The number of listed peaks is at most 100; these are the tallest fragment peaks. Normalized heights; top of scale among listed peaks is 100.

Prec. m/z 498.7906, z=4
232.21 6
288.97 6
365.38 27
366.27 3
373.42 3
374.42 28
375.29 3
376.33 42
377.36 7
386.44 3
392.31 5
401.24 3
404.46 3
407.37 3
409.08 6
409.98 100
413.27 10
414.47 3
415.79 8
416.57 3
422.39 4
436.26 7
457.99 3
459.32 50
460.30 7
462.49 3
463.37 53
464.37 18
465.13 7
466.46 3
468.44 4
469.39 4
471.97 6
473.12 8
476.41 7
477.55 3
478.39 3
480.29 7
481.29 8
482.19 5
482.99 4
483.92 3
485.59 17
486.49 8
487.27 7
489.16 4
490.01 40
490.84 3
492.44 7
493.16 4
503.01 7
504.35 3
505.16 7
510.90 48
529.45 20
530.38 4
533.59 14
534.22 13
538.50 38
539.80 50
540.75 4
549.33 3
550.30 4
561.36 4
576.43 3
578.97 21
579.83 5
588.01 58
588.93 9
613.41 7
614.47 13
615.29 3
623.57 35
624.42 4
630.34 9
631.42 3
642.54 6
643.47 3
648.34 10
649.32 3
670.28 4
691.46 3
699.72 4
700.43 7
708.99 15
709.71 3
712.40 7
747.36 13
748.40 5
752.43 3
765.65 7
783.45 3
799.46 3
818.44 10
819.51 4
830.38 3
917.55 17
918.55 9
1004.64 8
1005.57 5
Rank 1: (tmt)-SPFSVAVSPSLDLSK(tmt) (confidence 0.99)
Modifications: a TMT 6/10/11-plex tag on the N-terminus and a TMT 6/10/11-plex tag on K15 | Formula: C85[13C]8H152N18[15N]2O27 | Theoretical neutral mass: 1991.1345 Da | Explained intensity: 54% | Source protein: Filamin-A (FLNA, P21333) | Location: 959-973 | Protein's organism: Homo sapiens
Ion assignments: 374.42 (b5 2+), 376.33 (y1), 377.36 (y1 isotope), 409.98 (b6 2+), 459.32 (b7 2+), 463.37 (y2), 464.37 (y2 isotope), 529.45 (y8-H2O 2+), 538.50 (y8 2+), 561.36 (b3), 576.43 (y3), 578.97 (y9-H2O 2+), 588.01 (y9 2+), 614.47 (y10-H2O 2+), 623.57 (y10 2+), 630.34 (b4-H2O), 631.42 (b4-H2O isotope), 648.34 (b4), 649.32 (b4 isotope), 691.46 (y4), 708.99 (b12 2+), 747.36 (b5), 748.40 (b5 isotope), 818.44 (b6), 819.51 (b6 isotope), 917.55 (b7), 918.55 (b7 isotope), 1004.64 (b8), 1005.57 (b8 isotope)

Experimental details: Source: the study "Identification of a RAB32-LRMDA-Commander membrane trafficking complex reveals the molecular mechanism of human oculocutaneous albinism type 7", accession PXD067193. This sample is of Homo sapiens origin. The study identifies LRMDA as a Commander (Retriever) binding protein that links Commander to RAB32, and tests its role in melanosome biogenesis and oculocutaneous albinism type 7. GFP-trap interactomes of GFP-LRMDA (wild type and point mutants) versus GFP in RPE1-hTERT cells, and of GFP-VPS26C in MNT1 melanocytes, were quantified with TMT multiplexed proteomics. Experimental condition: material: GFP-trap pulldown from cultured cells; treatment: GFP-trap pull-down; method: TMT 10plex, high-pH fractionated, SPS-MS3, Proteome Discoverer result file. Proteins were cut into peptides with trypsin. Fragmentation technique: CID. Low-resolution MS/MS; allow 0.5 m/z on fragment masses.